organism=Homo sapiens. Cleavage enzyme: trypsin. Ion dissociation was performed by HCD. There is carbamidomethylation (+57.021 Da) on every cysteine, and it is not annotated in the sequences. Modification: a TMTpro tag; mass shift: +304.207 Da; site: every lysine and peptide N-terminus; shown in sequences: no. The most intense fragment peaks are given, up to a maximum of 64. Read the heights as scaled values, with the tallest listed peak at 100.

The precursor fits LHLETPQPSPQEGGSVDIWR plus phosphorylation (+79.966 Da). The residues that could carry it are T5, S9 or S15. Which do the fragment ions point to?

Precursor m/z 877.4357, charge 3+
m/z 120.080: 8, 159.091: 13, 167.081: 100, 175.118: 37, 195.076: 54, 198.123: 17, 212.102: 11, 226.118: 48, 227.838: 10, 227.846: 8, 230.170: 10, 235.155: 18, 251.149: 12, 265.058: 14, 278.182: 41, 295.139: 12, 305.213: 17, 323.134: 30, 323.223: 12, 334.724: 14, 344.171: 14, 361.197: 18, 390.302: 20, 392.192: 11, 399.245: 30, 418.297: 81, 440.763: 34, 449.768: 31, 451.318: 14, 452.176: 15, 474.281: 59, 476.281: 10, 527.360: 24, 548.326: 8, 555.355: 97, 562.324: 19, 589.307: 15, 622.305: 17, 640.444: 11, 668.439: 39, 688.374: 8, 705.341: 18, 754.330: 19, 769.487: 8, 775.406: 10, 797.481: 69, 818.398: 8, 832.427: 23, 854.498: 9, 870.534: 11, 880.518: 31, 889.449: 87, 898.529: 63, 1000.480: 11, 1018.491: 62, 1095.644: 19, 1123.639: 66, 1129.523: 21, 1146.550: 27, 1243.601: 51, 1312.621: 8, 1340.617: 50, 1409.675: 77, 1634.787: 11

The modified site is S9, giving LHLETPQPS[Phospho]PQEGGSVDIWR. The ion evidence from b5++ at 449.768, b5 at 898.529 and b7 at 1123.639 matches a modified S9 and not a modification on T5. A fit to y8 at 889.449, y9 at 1018.491 and y11 at 1243.601 is obtained with S9 and not with S15.

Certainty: 99%
Labelled peaks: imm. W (159.091), y1 (175.118), internal-PQ-CO (198.123), internal-PQ (226.118), internal-HL (251.149), internal-PS[Phospho] (265.058), b2++ (278.182), intact tag (305.213), b3++ (334.724), y2-NH3 (344.171), y2 (361.197), a1 (390.302), b4++ (399.245), b1 (418.297), b5-H2O++ (440.763), b5++ (449.768), y3 (474.281), a2 (527.360), b2 (555.355), b7++ (562.324), y4 (589.307), y11++ (622.305), a3 (640.444), b3 (668.439), y5 (688.374), y13-H3PO4++ (705.341), y13++ (754.330), a4 (769.487), y6 (775.406), b4 (797.481), y7 (832.427), a5 (870.534), b5-H2O (880.518), y8 (889.449), b5 (898.529), y9-H2O (1000.480), y9 (1018.491), a7 (1095.644), b7 (1123.639), y10-NH3 (1129.523), y10 (1146.550), y11 (1243.601), y12-H3PO4 (1312.621), y13-H3PO4 (1409.675), y15-H3PO4 (1634.787)